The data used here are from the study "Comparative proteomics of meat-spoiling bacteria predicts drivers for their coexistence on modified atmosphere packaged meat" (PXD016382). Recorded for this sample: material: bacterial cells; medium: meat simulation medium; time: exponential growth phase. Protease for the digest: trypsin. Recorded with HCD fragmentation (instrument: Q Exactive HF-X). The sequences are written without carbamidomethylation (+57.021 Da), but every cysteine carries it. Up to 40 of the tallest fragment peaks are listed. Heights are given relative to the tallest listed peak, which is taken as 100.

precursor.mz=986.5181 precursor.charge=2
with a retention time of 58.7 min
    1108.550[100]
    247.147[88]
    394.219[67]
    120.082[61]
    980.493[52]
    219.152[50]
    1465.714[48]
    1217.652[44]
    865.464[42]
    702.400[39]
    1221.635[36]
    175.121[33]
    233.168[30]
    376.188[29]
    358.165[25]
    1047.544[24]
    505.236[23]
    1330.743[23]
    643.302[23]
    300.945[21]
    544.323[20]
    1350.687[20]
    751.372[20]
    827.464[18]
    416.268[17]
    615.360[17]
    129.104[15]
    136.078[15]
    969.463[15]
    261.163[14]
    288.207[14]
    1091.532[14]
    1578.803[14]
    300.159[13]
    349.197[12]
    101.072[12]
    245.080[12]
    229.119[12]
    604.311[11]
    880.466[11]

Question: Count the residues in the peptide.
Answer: A total of 16 residues.

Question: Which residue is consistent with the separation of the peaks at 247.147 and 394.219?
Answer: The gap equals 147.072 and corresponds to phenylalanine (F), which has a residue mass of 147.068.

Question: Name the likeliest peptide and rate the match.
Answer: FVFIDEIQDYSAQQIR
Match confidence: good
Other contenders: -

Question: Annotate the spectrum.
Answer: imm Q at 101.072, imm F at 120.082, imm Y at 136.078, y(1) at 175.121, a(2) at 219.152, internal ID at 229.119, internal FI-CO at 233.168, internal DE at 245.080, b(2) at 247.147, internal FI at 261.163, y(2) at 288.207, internal IDE at 358.165, b(3) at 394.219, y(3) at 416.268, internal FIDE at 505.236, y(4) at 544.323, y(5) at 615.360, y(6) at 702.400, b(6) at 751.372, y(7) at 865.464, y(8) at 980.493, y(9)-NH3 at 1091.532, y(9) at 1108.550, y(10) at 1221.635, y(11) at 1350.687, y(12) at 1465.714, y(13) at 1578.803